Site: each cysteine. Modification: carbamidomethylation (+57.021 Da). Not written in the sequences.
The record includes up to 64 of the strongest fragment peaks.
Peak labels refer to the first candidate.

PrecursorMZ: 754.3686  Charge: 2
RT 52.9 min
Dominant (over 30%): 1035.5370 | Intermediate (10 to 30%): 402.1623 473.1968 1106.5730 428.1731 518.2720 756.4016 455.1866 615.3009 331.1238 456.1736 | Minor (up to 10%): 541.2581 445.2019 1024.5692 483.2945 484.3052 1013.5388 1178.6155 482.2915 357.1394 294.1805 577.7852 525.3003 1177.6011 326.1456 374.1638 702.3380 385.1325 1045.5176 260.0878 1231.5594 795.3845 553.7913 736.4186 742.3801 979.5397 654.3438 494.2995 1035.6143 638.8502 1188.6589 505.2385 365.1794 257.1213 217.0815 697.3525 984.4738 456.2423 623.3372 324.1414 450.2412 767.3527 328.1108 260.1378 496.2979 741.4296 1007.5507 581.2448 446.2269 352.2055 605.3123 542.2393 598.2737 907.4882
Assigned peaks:
1035.5370: y9
402.1623: b4
473.1968: b5
1106.5730: y10
518.2720: y9^2+
455.1866: b5-H2O
331.1238: b3
456.1736: b5-NH3
445.2019: a5
294.1805: y2
1177.6011: y11
374.1638: a4
702.3380: y13-NH3^2+
385.1325: b4-NH3
553.7913: y10^2+
736.4186: y6
494.2995: y4
217.0815: b2
623.3372: y5
Possible peptides:
1. SENAAPSDLESIFK [confident, 99%]
Mods: none
Molecular formula: C65H102N16O25
Error: +1.6 ppm
Matched intensity: 53%
Backbone bonds with an ion: 8 of 13
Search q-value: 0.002
Protein match: Insulin-like growth factor 2 mRNA-binding protein 3 (IGF2BP3, O00425)
Organism: Homo sapiens
Precursor neutral mass: 1506.723 Da
Peptide ends: one end was not made by the enzyme
Order not fixed by the main ion series: S1-E2, P6-D8, S11-I12, F13-K14

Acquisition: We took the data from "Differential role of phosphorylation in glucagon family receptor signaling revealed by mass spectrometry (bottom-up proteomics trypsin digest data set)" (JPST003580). The sample material stems from Homo sapiens. Recorded for this sample: strain: FreeStyle 293-F; material: cells; treatment: glucagon (1-29); dose: 1 µM; time: 10 min. Peptides were produced with trypsin as the protease.